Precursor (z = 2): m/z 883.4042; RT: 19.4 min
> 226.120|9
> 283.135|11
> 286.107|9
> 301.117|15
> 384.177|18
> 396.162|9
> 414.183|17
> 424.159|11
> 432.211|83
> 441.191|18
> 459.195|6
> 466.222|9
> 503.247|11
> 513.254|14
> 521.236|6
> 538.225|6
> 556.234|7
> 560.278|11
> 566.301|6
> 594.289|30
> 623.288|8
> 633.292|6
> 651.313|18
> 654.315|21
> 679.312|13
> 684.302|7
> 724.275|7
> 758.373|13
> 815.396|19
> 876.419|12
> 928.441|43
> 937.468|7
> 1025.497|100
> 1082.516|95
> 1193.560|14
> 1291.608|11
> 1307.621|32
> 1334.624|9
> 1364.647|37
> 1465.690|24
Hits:
1) NGETGPQGPP(+15.99)GPTGAP(+15.99)GDK: favoured, 75%
Matched peaks: internal PQ = 226.12, internal P(+15.99)GD = 286.11, b3 = 301.12, y4 = 432.21, y5 = 503.25, y11(2+) = 513.25, b6-H2O = 538.23, b6 = 556.23, y6 = 560.28, y14(2+) = 654.32, b7 = 684.30, y8 = 758.37, y9 = 815.40, y10 = 928.44, y11 = 1025.50, y12 = 1082.52, y13-NH3 = 1193.56, y14 = 1307.62, y15 = 1364.65, y16 = 1465.69

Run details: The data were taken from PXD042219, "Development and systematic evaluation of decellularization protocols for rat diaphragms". Organism: Rattus norvegicus. About 5 mg decellularized diaphragm tissue was homogenized and lyophilized, then digested by filter-aided sample preparation (FASP). Nano-LC (UltiMate 3000) coupled to an ESI-QTOF Impact II mass spectrometer. Proteins were subjected to digestion with trypsin. The data come from impact II.